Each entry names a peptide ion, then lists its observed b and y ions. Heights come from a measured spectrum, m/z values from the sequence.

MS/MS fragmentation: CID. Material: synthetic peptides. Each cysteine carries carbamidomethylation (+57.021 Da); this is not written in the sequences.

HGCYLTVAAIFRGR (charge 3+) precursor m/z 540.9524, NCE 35
175.119  17 y1+; 178.063  3 b3++; 195.088  41 b2+; 232.140  10 y2+; 259.594  1 b4++
268.159  2 y4++; 316.136  4 b5++; 355.118  10 b3+; 360.219  15 y6++; 366.660  10 b6++
388.242  2 y3+; 395.738  9 y7++; 416.195  9 b7++; 445.272  15 y8++; 451.713  22 b8++
487.232  7 b9++; 495.796  41 y9++; 518.182  47 b4+; 535.310  198 y4+; 543.774  1 b10++
552.338  46 y10++; 631.266  37 b5+; 633.870  173 y11++; 648.394  12 y5+; 695.358  13 b12++
713.885  454 y12++; 719.431  17 y6+; 723.869  14 b13++; 732.313  26 b6+; 742.396  999 y13++
790.468  9 y7+; 831.382  11 b7+; 889.537  4 y8+; 902.419  7 b8+; 973.456  15 b9+
990.584  1 y9+; 1086.540  4 b10+; 1103.668  1 y10+; 1233.609  1 b11+

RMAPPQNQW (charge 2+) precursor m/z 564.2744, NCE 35
205.097  135 y1+; 277.149  14 b5++; 288.149  58 b2+; 333.156  56 y2+; 341.179  27 b6++
359.186  999 b3+; 398.200  57 b7++; 447.199  118 y3+; 456.239  64 b4+; 462.229  395 b8++
553.292  61 b5+; 575.257  1 y4+; 672.310  51 y5+; 681.350  219 b6+; 769.363  853 y6+
795.393  130 b7+; 840.400  61 y7+; 923.452  310 b8+; 971.440  1 y8+

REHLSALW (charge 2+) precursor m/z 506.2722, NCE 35
205.097  397 y1+; 268.651  26 b4++; 286.151  34 b2+; 312.167  113 b5++; 318.181  257 y2+
347.685  794 b6++; 389.218  33 y3+; 404.227  884 b7++; 423.210  118 b3+; 428.222  10 y7++
476.250  73 y4+; 536.294  202 b4+; 589.334  33 y5+; 623.326  124 b5+; 694.363  675 b6+
726.393  23 y6+; 807.447  999 b7+; 855.436  2 y7+

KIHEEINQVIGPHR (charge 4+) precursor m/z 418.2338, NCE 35
127.087  2 b3+++; 137.082  3 y3+++; 156.593  11 y2++; 170.101  2 b4+++; 175.119  41 y1+
190.126  4 b3++; 205.119  69 y3++; 213.115  8 b5+++; 233.630  153 y4++; 242.186  5 b2+
254.648  10 b4++; 269.493  2 y7+++; 288.824  8 b7+++; 290.172  202 y5++; 307.507  28 y8+++
312.178  34 y2+; 319.169  56 b5++; 331.510  48 b8+++; 339.706  41 y6++; 345.202  47 y9+++
364.533  72 b9+++; 375.711  91 b6++; 379.245  58 b3+; 388.216  4 y10+++; 402.228  28 b10+++
403.735  49 y7++; 409.231  327 y3+; 432.732  140 b7++; 453.586  22 b12+++; 460.757  151 y8++
466.252  999 y4+; 496.762  986 b8++; 499.272  17 b13+++; 508.288  23 b4+; 514.611  51 y13+++
517.299  49 y9++; 546.296  475 b9++; 579.336  569 y5+; 581.820  58 y10++; 602.838  35 b10++
631.349  15 b11++; 637.330  18 b5+; 646.341  10 y11++; 678.405  23 y6+; 748.404  2 b13++
750.414  16 b6+; 806.463  2 y7+; 864.457  8 b7+; 920.506  1 y8+; 992.516  8 b8+

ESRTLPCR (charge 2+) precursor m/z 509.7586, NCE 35
175.119  38 y1+; 217.082  1 b2+; 273.147  1 y4++; 294.161  1 b5++; 335.150  7 y2+
342.687  8 b6++; 373.183  32 b3+; 401.721  17 y6++; 432.202  198 y3+; 445.237  999 y7++
474.231  14 b4+; 545.286  52 y4+; 587.315  75 b5+; 646.334  105 y5+; 684.367  5 b6+
844.398  54 b7+; 889.467  1 y7+

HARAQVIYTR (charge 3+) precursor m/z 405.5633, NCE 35
175.119  94 y1+; 183.106  31 b3++; 209.103  44 b2+; 218.624  9 b4++; 220.119  8 y3++
276.167  79 y2+; 282.654  216 b5++; 326.195  7 y5++; 332.188  195 b6++; 365.204  15 b3+
388.730  148 b7++; 390.224  18 y6++; 425.743  2 y7++; 436.242  31 b4+; 439.230  404 y3+
470.262  72 b8++; 503.793  239 y8++; 520.785  48 b9++; 539.312  999 y9++; 552.314  253 y4+
564.300  74 b5+; 651.382  62 y5+; 663.369  95 b6+; 776.453  25 b7+; 779.441  7 y6+
850.478  14 y7+; 939.516  4 b8+

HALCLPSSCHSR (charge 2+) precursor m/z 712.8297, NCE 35
209.103  24 b2+; 262.151  105 y2+; 322.187  15 b3+; 367.156  48 y6++; 390.197  32 b7++
399.210  64 y3+; 415.682  26 y7++; 433.713  53 b8++; 472.224  78 y8++; 482.218  66 b4+
513.728  42 b9++; 552.240  59 y9++; 559.241  49 y4+; 582.258  510 b10++; 595.302  999 b5+
608.782  58 y10++; 625.774  169 b11++; 644.300  117 y11++; 646.273  246 y5+; 692.355  163 b6+
733.305  32 y6+; 779.387  42 b7+; 830.357  403 y7+; 866.419  32 b8+; 943.441  23 y8+
1026.450  75 b9+; 1103.472  13 y9+; 1163.508  251 b10+; 1250.541  49 b11+

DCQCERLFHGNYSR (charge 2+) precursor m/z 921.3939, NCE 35
262.151  1 y2+; 276.065  3 b2+; 404.123  5 b3+; 425.214  7 y3+; 440.707  2 y7++
539.257  6 y4+; 555.229  1 b8++; 564.154  3 b4+; 575.299  75 y9++; 596.279  29 y5+
623.758  7 b9++; 639.821  6 y10++; 652.269  10 b10++; 693.197  10 b5+; 709.290  23 b11++
733.338  48 y6+; 783.865  23 y12++; 790.822  10 b12++; 834.338  34 b13++; 849.298  22 b6+
863.880  999 y13++; 880.406  29 y7+; 962.382  11 b7+; 993.490  36 y8+; 1109.450  25 b8+
1149.591  3 y9+; 1246.509  33 b9+; 1278.634  1 y10+; 1303.531  7 b10+; 1417.574  4 b11+
1438.664  1 y11+; 1580.637  3 b12+; 1667.669  10 b13+

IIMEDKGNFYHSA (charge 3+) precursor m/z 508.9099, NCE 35
157.577  1 y3++; 177.087  1 y2+; 227.175  63 b2+; 239.108  1 y4++; 312.642  1 y5++
314.146  2 y3+; 358.216  3 b3+; 365.694  1 b6++; 394.205  1 b7++; 398.175  2 y7++
451.226  2 b8++; 462.222  2 y8++; 477.209  5 y4+; 487.258  4 b4+; 519.736  15 y9++
524.760  1 b9++; 584.257  33 y10++; 602.285  1 b5+; 606.292  2 b10++; 624.278  5 y5+
649.777  999 y11++; 674.821  6 b11++; 706.319  67 y12++; 718.337  1 b12++; 730.380  1 b6+
738.321  1 y6+; 787.402  1 b7+; 795.342  3 y7+; 901.445  1 b8+; 923.437  1 y8+
1038.464  1 y9+; 1048.513  1 b9+; 1167.506  1 y10+; 1211.577  1 b10+

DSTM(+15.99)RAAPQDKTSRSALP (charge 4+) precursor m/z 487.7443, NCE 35
203.066  35 b2+; 229.155  23 y2+; 272.166  15 y5++; 287.171  12 y8+++; 300.192  17 y3+
304.114  39 b3+; 304.129  39 b5++; 325.514  32 y9+++; 339.647  54 b6++; 366.206  177 y7++
368.200  27 y10+++; 375.166  183 b7++; 387.224  46 y4+; 400.551  194 y11+++; 423.692  120 b8++
424.230  120 y12+++; 430.253  822 y8++; 440.207  114 b12+++; 447.909  51 y13+++; 451.149  29 b4+
469.217  575 b13+++; 487.722  5 b9++; 487.767  5 y9++; 499.943  19 y14+++; 521.251  3 b14+++
543.325  206 y5+; 545.235  24 b10++; 548.954  204 y15+++; 550.262  45 b15+++; 551.796  12 y10++
582.637  669 y16+++; 600.323  998 y11++; 607.250  42 b5+; 609.283  66 b11++; 611.635  999 b17+++
611.648  999 y17+++; 630.357  65 y6+; 635.841  49 y12++; 659.806  44 b12++; 671.360  23 y13++
678.288  33 b6+; 703.322  12 b13++; 731.405  71 y7+; 749.325  65 b7+; 749.410  65 y14++
781.373  6 b14++; 846.377  8 b8+; 859.500  33 y8+; 860.408  27 b16++; 974.436  2 b9+
974.527  2 y9+; 1089.463  4 b10+